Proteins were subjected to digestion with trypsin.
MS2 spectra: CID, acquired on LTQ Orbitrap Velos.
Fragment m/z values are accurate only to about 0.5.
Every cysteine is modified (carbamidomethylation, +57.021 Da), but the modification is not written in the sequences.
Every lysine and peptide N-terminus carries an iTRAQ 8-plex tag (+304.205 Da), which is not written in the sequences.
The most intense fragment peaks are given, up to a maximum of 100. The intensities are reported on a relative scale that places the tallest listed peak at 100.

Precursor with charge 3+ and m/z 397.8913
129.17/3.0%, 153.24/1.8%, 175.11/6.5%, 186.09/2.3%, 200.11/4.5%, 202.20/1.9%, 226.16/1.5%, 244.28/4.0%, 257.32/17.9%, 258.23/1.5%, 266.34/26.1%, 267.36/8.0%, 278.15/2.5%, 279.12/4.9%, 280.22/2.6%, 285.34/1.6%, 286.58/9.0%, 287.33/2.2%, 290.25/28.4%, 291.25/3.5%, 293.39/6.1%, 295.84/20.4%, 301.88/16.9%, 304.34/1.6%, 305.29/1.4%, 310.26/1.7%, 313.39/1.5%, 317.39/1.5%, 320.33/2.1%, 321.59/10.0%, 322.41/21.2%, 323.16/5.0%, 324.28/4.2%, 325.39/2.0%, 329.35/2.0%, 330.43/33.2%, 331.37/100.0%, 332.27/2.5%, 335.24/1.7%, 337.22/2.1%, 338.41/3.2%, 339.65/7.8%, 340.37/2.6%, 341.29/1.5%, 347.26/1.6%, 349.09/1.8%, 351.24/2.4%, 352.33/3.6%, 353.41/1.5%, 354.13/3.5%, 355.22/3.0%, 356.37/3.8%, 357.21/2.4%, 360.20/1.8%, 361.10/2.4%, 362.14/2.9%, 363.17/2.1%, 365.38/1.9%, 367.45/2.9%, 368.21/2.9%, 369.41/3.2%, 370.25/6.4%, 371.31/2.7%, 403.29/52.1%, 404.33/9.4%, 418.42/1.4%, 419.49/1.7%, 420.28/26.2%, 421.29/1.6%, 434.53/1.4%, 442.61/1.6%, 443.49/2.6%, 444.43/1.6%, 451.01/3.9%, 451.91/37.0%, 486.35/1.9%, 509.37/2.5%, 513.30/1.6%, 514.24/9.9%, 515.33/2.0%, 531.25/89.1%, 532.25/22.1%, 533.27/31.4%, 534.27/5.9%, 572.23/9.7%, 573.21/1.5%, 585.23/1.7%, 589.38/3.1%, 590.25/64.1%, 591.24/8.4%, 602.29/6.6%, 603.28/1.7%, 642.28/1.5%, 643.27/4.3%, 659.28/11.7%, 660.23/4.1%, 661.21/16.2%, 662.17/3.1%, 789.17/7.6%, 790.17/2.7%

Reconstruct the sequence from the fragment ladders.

Precursor (3+) at m/z 397.8913: neutral mass 1190.652 Da.

y-ion ladder, read starting at the C-terminus, from H2O plus a proton (19.018):
y1 175.11: +156.09 = R
y2 290.25: +115.14 = D
y3 403.29: +113.04 = L/I
y4 531.25: +127.96 = Q
y5 602.29: +71.04 = A
y6 659.28: +56.99 = G
Last y ion to MH+: 532.38 = possibly D + L/I, or E + V, or M + P, or N + N, after taking off the terminal +304.21

b series read N-terminus first; origin at a proton (1.007):
b1 420.28: +419.27 = D with the terminal +304.21
b2 533.27: +112.99 = L/I
b3 590.25: +56.98 = G
b4 661.21: +70.96 = A

It matches DLGAQLDR, which is 1190.656 Da by calculation. These steps cannot tell L from I.

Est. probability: 0.99
Fragment annotation: 331.37: b4++; 531.25: y4; 590.25: b3; 403.29: y3; 451.91: b6++; 330.43: y6++; 533.27: b2; 290.25: y2; 420.28: b1; 266.34: y4++; 532.25: y4 iso1; 322.41: b4-H2O++; 295.84: b3++; 257.32: y4-H2O++; 301.88: y5++; 661.21: b4; 659.28: y6; 514.24: y4-NH3; 572.23: b3-H2O; 404.33: y3 iso1; 591.24: b3 iso1; 602.29: y5; 175.11: y1; 534.27: b2 iso1; 660.23: y6 iso1; 662.17: b4 iso1; 515.33: y4-NH3 iso1; 603.28: y5 iso1; 421.29: b1 iso1; 573.21: b3-H2O iso1